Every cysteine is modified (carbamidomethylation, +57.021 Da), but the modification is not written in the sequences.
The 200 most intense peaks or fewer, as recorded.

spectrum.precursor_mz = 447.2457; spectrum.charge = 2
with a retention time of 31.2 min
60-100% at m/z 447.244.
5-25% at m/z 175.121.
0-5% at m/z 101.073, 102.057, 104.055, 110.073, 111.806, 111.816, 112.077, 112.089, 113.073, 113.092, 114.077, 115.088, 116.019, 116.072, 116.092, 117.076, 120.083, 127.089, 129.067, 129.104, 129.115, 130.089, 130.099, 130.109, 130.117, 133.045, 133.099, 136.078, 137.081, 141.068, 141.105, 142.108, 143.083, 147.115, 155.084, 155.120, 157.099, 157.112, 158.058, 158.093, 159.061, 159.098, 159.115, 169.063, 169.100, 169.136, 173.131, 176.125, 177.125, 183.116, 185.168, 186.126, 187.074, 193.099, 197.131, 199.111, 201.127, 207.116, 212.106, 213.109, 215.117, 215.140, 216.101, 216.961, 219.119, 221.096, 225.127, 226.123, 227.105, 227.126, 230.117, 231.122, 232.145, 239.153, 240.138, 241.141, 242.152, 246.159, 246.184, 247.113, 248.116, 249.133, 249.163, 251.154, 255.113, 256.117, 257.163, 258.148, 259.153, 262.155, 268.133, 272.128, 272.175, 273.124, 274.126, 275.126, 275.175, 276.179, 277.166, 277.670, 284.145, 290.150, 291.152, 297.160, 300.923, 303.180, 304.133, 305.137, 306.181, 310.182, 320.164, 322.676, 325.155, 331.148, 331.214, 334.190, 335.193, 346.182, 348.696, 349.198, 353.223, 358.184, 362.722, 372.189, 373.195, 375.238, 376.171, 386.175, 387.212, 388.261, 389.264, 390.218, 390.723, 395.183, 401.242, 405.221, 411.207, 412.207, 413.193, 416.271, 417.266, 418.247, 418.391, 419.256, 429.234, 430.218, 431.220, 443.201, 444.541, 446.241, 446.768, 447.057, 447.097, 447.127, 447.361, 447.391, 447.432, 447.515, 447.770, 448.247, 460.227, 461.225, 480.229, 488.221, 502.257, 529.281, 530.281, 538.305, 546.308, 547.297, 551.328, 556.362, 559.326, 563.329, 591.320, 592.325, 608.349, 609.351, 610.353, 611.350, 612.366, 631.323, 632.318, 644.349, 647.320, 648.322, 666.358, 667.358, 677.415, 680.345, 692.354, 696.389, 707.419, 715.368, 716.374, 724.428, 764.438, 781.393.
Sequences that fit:
#1 EGVGYIQK | 0.99
PTMs: none
Calculated mass: 892.4654 Da
Explained intensity: 63%
Bond coverage: 7 of 7
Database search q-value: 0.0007
From protein: DUF1798 domain-containing protein (BTBSAS_210021, A0A1D2K9D3)
Residues: 54-61
Organism: Brochothrix thermosphacta
Annotated peaks:
| m/z | ion |
|---|---|
| 101.073 | imm. Q |
| 102.057 | a1 |
| 129.104 | y1-H2O |
| 130.089 | y1-NH3 |
| 136.078 | imm. Y |
| 137.081 | imm. Y 13C |
| 147.115 | y1 |
| 169.063 | b2-H2O |
| 187.074 | b2 |
| 257.163 | y2-H2O |
| 258.148 | a3 |
| 259.153 | a3 13C |
| 268.133 | b3-H2O |
| 275.175 | y2 |
| 276.179 | y2 13C |
| 325.155 | b4-H2O |
| 388.261 | y3 |
| 389.264 | y3 13C |
| 447.244 | prec 2+ |
| 488.221 | b5-H2O |
| 551.328 | y4 |
| 591.320 | y5-NH3 |
| 592.325 | y5-NH3 13C |
| 608.349 | y5 |
| 609.351 | y5 13C |
| 610.353 | y5 13C2 |
| 707.419 | y6 |
| 764.438 | y7 |

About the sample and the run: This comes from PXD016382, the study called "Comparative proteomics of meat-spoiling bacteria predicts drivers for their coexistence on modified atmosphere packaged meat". Experimental condition: material: bacterial cells; medium: meat simulation medium; time: exponential growth phase. Enzyme: trypsin. MS/MS on Q Exactive HF-X, fragmentation by HCD.